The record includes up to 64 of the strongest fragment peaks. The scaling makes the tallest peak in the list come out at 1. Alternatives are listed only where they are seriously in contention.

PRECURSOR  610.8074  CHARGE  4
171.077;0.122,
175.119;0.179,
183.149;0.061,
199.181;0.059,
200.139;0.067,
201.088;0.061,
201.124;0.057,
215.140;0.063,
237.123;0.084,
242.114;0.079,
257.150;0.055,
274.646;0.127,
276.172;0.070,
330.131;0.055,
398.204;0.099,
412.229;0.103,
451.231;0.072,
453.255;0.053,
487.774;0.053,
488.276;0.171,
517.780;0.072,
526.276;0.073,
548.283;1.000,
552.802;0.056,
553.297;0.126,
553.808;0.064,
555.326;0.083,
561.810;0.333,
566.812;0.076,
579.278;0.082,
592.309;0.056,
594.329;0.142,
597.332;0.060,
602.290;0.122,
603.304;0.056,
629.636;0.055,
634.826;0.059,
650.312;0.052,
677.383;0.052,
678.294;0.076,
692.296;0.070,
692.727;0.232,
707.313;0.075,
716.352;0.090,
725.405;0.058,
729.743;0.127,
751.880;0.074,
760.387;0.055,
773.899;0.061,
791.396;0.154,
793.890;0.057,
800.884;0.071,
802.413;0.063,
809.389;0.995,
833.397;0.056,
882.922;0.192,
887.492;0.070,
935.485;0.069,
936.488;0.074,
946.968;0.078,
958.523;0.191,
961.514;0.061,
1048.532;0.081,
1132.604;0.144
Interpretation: RVAVEAPMREEYADFKPFER (confidence 0.99)
Molecular formula: C109H166N30O32S
Mass error: -0.0 ppm
Explained intensity: 44%
Bonds covered: 10 of 19
Protein: Reticulon-4 (RTN4, Q9NQC3)
Residues: 373-392
Taxon: Homo sapiens
Measured neutral mass: 2439.200 Da
Order taken from the database: R1-E5, A6-M8, R9-E11, F18-E19
Annotation: [(548.283, "y4"), (809.389, "b14 2+"), (882.922, "b15 2+"), (175.119, "y1"), (274.646, "y4 2+"), (412.229, "y6 2+"), (716.352, "b12 2+"), (555.326, "b5"), (946.968, "b16 2+"), (751.880, "b13 2+"), (451.231, "y3"), (800.884, "b14-NH3 2+"), (276.172, "FK internal"), (201.088, "EA internal"), (634.826, "b11 2+"), (793.890, "y12 2+")]

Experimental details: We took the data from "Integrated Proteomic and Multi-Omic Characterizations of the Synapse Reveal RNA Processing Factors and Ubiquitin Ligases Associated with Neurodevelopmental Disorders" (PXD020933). The study covers Homo sapiens and Mus musculus. Enzyme used for proteolysis: trypsin. The spectra come from Q Exactive, and fragmentation was by HCD.